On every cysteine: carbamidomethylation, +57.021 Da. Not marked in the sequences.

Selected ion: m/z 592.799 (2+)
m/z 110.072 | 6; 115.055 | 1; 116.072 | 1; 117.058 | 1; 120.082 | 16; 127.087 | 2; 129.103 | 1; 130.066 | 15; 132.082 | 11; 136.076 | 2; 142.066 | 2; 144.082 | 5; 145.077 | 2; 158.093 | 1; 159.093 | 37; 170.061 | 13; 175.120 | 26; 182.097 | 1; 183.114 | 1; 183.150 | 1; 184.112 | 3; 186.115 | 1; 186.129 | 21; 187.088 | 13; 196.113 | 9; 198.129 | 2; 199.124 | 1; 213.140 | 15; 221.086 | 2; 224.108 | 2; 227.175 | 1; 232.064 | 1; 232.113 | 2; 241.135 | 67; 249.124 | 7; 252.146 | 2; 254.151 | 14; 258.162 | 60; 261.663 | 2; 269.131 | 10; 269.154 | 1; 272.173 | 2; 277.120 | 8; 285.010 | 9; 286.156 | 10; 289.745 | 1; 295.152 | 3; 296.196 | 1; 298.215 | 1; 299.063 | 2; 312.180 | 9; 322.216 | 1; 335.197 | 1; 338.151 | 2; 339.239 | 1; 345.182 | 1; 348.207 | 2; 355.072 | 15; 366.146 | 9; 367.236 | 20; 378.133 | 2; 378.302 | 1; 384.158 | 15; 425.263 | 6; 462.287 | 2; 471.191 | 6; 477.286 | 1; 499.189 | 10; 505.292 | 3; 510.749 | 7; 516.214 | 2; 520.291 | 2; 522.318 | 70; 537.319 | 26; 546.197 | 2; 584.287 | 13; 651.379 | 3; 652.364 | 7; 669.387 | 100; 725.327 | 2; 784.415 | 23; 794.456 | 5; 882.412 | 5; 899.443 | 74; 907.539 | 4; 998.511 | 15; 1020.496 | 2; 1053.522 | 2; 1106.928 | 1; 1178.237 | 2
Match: WVDDFPLHR
Match confidence: 0.99
Elemental formula: C56H77N15O14; Matched intensity: 55%; Species: Homo sapiens; Observed mass: 1183.583 Da
Fragment matches: imm. H at 110.072, imm. F at 120.082, y1-NH3+ at 158.093, imm. W at 159.093, y1+ at 175.120, a2+ at 258.162, y4++ at 261.663, b2+ at 286.156, y2-NH3+ at 295.152, y2+ at 312.180, y5++ at 335.197, PLH internal at 348.207, DDF internal at 378.133, y3+ at 425.263, y4-NH3+ at 505.292, b4+ at 516.214, y4+ at 522.318, precursor-NH3++ at 584.287, y5-NH3+ at 652.364, y5+ at 669.387, y6+ at 784.415, y7-NH3+ at 882.412, y7+ at 899.443, y8+ at 998.511

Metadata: The sample material stems from Homo sapiens. The spectra were recorded with HCD fragmentation.